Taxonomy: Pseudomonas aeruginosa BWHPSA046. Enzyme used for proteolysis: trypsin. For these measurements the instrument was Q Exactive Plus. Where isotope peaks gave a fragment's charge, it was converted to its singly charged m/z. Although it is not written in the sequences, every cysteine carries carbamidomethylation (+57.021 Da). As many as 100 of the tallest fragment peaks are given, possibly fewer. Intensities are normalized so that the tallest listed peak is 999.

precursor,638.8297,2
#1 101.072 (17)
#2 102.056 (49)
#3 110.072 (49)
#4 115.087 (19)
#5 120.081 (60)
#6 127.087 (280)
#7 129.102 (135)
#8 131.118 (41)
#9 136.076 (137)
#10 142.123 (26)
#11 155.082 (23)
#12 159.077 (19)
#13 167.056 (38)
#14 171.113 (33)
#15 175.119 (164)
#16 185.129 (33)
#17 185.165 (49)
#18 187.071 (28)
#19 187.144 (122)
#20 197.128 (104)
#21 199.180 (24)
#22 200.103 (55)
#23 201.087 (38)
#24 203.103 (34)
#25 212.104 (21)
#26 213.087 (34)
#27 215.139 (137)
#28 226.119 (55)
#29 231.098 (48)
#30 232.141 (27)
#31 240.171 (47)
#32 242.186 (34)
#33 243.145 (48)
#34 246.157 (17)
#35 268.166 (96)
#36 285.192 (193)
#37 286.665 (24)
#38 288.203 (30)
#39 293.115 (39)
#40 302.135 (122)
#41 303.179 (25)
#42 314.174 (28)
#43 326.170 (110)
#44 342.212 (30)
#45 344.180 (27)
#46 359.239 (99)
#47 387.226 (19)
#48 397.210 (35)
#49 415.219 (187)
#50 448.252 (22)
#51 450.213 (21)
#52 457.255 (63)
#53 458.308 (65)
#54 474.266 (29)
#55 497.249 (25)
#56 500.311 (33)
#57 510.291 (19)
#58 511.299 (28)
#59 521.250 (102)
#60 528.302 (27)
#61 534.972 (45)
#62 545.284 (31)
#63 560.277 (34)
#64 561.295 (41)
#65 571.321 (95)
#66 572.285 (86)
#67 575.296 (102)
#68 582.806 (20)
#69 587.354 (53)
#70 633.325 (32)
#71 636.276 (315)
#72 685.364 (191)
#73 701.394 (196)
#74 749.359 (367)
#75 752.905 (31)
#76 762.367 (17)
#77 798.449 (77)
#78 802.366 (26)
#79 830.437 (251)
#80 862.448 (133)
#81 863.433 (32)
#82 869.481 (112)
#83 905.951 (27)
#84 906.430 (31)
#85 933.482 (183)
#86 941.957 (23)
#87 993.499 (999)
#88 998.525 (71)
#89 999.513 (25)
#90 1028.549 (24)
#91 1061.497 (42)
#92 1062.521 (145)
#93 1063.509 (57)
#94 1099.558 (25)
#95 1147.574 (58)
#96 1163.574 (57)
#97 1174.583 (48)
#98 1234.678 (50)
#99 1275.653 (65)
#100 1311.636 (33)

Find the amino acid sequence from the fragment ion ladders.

The precursor m/z of 638.8297 at charge 2+ translates to a neutral mass of 1275.645 Da.

y ions: C-terminus first, starting mass water plus a proton (19.018):
y1 175.119: +156.101 = R
y2 232.141: +57.022 = G
y3 303.179: +71.038 = A
y4 450.213: +147.034 = M(+15.99)
y5 521.250: +71.037 = A
y6 636.276: +115.026 = D
y7 749.359: +113.083 = L/I
y8 862.448: +113.089 = L/I
y9 933.482: +71.034 = A
y10 1062.521: +129.039 = E
y11 1163.574: +101.053 = T
Subtract the last y ion from the whole peptide (MH+): 113.08 = L/I

From the N-terminus, the b series, with one proton (1.007) as its origin:
b2 215.139: +214.132 = perhaps L/I + T (order unknown)
b3 344.180: +129.041 = E
b4 415.219: +71.039 = A
b5 528.302: +113.083 = L/I

Peptide matched to the spectrum: ITEALLDAM[+15.9949]AGR, computed mass 1275.649 Da. The steps do not tell L from I, so the letters chosen there are not shown by the ladders.

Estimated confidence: secure
Ion assignments: 102.056 [imm. E] | 175.119 [y1] | 187.144 [a2] | 197.128 [b2-18] | 215.139 [b2] | 232.141 [y2] | 302.135 [internal TEA] | 303.179 [y3] | 326.170 [b3-18] | 344.180 [b3] | 387.226 [a4] | 397.210 [b4-18] | 415.219 [b4] | 450.213 [y4] | 457.255 [y5-64] | 500.311 [a5] | 510.291 [b5-18] | 521.250 [y5] | 528.302 [b5] | 636.276 [y6] | 685.364 [y7-64] | 749.359 [y7] | 798.449 [y8-64] | 862.448 [y8] | 869.481 [y9-64] | 933.482 [y9] | 998.525 [y10-64] | 1062.521 [y10] | 1163.574 [y11]